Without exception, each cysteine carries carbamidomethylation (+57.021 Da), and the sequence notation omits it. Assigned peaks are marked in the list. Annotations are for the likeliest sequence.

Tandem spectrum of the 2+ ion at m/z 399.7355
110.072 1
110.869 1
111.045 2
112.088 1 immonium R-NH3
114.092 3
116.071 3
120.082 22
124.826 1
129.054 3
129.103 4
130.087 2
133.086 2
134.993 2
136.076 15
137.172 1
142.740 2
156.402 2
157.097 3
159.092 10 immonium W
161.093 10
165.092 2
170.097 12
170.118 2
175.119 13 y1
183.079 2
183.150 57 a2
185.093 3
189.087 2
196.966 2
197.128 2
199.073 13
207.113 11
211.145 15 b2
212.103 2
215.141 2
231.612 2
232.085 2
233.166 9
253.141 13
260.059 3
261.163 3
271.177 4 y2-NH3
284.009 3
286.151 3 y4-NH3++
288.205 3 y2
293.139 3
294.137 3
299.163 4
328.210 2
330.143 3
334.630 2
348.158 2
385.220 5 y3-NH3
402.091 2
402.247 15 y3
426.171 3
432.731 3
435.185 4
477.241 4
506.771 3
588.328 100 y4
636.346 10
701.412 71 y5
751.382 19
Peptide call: PLWNLR (favoured, 80%) or PIWNLR (outside chance, 15%)

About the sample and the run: The sample was obtained from Homo sapiens. Cleavage enzyme: trypsin. Precursor fragmentation: HCD.